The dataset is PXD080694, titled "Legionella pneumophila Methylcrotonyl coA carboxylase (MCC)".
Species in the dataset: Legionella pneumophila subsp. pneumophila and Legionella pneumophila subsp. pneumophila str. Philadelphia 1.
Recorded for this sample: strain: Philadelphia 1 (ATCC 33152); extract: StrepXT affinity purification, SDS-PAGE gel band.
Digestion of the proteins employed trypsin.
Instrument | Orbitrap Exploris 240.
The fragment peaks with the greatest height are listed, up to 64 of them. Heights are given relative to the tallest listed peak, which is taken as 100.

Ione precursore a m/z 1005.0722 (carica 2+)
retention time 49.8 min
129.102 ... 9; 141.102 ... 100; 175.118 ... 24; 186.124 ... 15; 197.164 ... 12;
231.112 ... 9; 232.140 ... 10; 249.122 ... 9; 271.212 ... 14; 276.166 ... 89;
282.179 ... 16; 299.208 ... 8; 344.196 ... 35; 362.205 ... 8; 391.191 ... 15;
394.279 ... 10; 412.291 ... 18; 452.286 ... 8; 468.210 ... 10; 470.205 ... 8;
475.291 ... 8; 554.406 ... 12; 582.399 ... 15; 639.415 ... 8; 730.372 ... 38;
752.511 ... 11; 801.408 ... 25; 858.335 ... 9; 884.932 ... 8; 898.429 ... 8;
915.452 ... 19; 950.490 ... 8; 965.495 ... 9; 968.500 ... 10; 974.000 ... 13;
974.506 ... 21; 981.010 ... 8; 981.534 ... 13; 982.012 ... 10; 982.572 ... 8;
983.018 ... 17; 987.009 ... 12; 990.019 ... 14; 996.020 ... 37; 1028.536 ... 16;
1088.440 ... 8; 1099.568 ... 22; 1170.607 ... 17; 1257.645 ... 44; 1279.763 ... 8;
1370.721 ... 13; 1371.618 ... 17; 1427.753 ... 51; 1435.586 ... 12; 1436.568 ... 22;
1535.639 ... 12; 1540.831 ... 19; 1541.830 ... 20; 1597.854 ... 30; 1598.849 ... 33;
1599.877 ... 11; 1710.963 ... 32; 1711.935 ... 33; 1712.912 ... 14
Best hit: [Carbamidomethyl]-KILGLGLSAALNAPIEDTR - more likely than not, 65%; K[Carbamidomethyl]ILGLGLSAALNAPIEDTR - less likely, 25%
Protein: Propionyl CoA carboxylase beta subunit (lpg1827, Q5ZUH1)
Protein positions: 511-529
Taxon: Legionella pneumophila
Peak labels under the best match: {"175.118": "y1", "276.166": "y2", "391.191": "y3", "730.372": "y6", "801.408": "y7", "915.452": "y8", "1028.536": "y9", "1099.568": "y10", "1170.607": "y11", "1257.645": "y12", "1370.721": "y13", "1427.753": "y14", "1540.831": "y15", "1597.854": "y16", "1710.963": "y17", "186.124": "b1", "299.208": "b2", "412.291": "b3", "582.399": "b5", "639.415": "b6", "752.511": "b7", "1279.763": "b13", "898.429": "y8-NH3", "282.179": "b2-NH3", "394.279": "b3-H2O", "452.286": "b4-NH3", "271.212": "a2", "554.406": "a5", "1541.830": "y15 13C", "1598.849": "y16 13C"}